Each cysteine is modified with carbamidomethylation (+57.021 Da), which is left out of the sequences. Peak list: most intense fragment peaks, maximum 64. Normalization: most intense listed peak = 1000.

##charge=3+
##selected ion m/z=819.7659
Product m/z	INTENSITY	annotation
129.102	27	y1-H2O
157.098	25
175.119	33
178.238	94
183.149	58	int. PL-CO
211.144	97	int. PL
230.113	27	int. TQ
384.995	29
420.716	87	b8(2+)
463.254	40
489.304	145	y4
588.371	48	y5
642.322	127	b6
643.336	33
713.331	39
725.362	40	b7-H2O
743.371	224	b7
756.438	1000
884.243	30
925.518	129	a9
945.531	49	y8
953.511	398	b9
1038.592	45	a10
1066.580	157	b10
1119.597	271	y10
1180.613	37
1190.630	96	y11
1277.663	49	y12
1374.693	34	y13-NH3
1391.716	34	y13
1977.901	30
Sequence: LREAGDTPLLNSASSDLEVTQLK
Match probability: 99%
Chemical formula: C104H177N29O39
Precursor mass error: +0.0 ppm
Cleavages seen: 11 of 22
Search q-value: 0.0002
Order not shown by the fragments: L1-D6, D16-E18, T20-K23

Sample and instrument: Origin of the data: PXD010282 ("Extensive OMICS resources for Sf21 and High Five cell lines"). Organisms in this study: Spodoptera frugiperda and Trichoplusia ni. Digestion of the proteins employed trypsin. Fragments with a clear isotope pattern were recalculated as singly charged ions.